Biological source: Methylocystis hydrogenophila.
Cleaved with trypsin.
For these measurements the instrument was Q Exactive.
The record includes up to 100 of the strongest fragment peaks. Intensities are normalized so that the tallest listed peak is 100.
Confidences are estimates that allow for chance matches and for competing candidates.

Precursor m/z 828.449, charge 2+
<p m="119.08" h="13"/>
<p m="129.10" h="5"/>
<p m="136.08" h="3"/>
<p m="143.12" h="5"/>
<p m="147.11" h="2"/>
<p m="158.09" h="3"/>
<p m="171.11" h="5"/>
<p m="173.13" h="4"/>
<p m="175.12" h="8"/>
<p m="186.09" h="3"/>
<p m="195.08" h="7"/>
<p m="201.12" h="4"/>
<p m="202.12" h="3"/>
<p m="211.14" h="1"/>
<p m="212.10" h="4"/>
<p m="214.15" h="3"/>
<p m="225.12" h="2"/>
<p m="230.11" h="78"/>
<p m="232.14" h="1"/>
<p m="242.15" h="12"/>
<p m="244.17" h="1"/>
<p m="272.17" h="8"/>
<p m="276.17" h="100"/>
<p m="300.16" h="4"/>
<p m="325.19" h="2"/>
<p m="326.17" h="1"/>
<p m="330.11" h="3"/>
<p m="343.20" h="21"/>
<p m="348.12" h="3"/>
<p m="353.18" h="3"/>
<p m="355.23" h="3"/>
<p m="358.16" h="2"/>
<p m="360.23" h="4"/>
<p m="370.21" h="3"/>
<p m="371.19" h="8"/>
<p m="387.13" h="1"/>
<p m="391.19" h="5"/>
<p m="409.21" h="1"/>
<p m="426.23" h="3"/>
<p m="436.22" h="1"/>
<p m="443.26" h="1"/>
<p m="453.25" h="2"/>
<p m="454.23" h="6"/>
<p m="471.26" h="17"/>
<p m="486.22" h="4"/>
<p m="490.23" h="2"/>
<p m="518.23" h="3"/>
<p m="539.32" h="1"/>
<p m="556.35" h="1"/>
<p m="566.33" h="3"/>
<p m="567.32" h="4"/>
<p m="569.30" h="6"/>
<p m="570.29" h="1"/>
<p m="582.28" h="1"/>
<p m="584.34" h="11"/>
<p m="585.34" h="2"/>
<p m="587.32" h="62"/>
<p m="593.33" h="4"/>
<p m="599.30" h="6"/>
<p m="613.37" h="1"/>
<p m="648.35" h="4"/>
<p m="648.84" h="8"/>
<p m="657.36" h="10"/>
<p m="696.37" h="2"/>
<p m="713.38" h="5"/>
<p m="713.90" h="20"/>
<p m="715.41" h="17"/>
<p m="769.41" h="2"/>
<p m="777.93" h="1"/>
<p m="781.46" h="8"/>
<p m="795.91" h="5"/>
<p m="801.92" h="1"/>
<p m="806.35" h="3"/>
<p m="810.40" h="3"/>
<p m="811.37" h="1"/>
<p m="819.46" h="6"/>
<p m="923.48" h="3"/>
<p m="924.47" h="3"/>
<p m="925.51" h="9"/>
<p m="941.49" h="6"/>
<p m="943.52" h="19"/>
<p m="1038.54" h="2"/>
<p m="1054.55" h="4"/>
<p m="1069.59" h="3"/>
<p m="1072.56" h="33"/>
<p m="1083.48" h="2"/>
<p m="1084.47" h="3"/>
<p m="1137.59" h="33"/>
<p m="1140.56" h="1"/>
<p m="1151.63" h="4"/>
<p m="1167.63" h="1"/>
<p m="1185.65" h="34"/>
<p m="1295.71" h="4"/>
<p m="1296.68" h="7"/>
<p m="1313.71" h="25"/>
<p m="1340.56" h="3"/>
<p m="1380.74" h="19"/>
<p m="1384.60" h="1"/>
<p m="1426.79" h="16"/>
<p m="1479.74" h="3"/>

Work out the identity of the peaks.
175.12 is y1+, 276.17 is y2+, 391.19 is y3+, 587.32 is y5+, 715.41 is y6+, 943.52 is y8+, 1072.56 is y9+, 1185.65 is y10+, 593.33 is y10++, 1313.71 is y11+, 657.36 is y11++, 1426.79 is y12+, 713.90 is y12++, 777.93 is y13++, 230.11 is b2+, 343.20 is b3+, 471.26 is b4+, 584.34 is b5+, 713.38 is b6+, 941.49 is b8+, 1069.59 is b9+, 1380.74 is b12+, 158.09 is y1-NH3+, 569.30 is y5-H2O+, 570.29 is y5-NH3+, 925.51 is y8-H2O+, 1054.55 is y9-H2O+, 1167.63 is y10-H2O+, 1295.71 is y11-H2O+, 1296.68 is y11-NH3+, 648.35 is y11-H2O++, 648.84 is y11-NH3++, 769.41 is y13-NH3++, 212.10 is b2-H2O+, 325.19 is b3-H2O+, 326.17 is b3-NH3+, 453.25 is b4-H2O+, 454.23 is b4-NH3+, 566.33 is b5-H2O+, 567.32 is b5-NH3+, 810.40 is b7-H2O+, 923.48 is b8-H2O+, 924.47 is b8-NH3+, 202.12 is a2+, 556.35 is a5+, 214.15 is internal-QI-CO, 242.15 is internal-QI, 353.18 is internal-QLE-H2O, 355.23 is internal-IQL, 358.16 is internal-LED, 370.21 is internal-QIQ, 371.19 is internal-QLE, 486.22 is internal-QLED

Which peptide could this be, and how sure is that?
1. TQIQLEDLKPVDTR	very strong

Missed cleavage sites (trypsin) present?
None were missed.

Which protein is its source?
Glutamate synthase large subunit (gltB, A0ABX6ELV5, Methylocystis rosea), residues 463 to 476.

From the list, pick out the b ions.
b2, b3, b4, b5, b6, b8, b9 and b12.

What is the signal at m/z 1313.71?
The ion at m/z 1313.71 is y11+, corresponding to the last 11 residues (QLEDLKPVDTR), charge 1+.